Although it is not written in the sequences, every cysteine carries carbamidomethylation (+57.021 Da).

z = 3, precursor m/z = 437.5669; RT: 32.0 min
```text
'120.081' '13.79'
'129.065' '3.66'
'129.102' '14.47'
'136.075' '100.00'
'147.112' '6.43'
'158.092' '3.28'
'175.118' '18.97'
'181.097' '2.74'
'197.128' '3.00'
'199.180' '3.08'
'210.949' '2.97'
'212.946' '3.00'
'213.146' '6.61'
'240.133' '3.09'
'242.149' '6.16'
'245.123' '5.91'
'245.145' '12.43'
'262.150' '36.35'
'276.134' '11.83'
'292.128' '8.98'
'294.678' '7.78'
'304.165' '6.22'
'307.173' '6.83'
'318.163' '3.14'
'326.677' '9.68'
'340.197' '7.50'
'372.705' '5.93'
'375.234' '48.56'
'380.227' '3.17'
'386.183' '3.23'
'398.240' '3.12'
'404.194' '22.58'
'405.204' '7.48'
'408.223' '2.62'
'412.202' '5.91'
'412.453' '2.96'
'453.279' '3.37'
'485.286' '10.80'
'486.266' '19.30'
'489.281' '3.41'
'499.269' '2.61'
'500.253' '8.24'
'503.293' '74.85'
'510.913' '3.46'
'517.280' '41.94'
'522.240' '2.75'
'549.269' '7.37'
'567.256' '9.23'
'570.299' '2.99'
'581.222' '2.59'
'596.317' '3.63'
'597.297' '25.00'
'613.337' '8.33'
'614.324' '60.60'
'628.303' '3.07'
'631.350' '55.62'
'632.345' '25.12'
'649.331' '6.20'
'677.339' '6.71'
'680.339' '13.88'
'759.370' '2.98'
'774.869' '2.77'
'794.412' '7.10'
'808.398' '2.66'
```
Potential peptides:
* M(ox)KQIYQQLSR (0.99)
Modified residues: oxidation on M1
Calculated monoisotopic mass: 1309.6813 Da
Matched intensity: 71%
Bond coverage: 8 of 9
Observed mass: 1309.679 Da
Residues the ladder does not order: M1-K2
Ions assigned: 175.118 [y1] | 262.150 [y2] | 375.234 [y3] | 503.293 [y4] | 631.350 [y5] | 794.412 [y6] | 276.134 [b2] | 404.194 [b3] | 517.280 [b4] | 680.339 [b5] | 808.398 [b6] | 158.092 [y1-NH3] | 245.123 [y2-NH3] | 485.286 [y4-H2O] | 486.266 [y4-NH3] | 613.337 [y5-H2O] | 614.324 [y5-NH3] | 307.173 [y5-H2O++] | 340.197 [b3-CH4SO] | 386.183 [b3-H2O] | 453.279 [b4-CH4SO] | 499.269 [b4-H2O] | 500.253 [b4-NH3] | 489.281 [a4] | 242.149 [internal-QI] | 292.128 [internal-YQ] | 136.075 [Imm-Y]

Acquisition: The sample was obtained from Homo sapiens. Protease used: trypsin. Tandem mass spectra were obtained by HCD.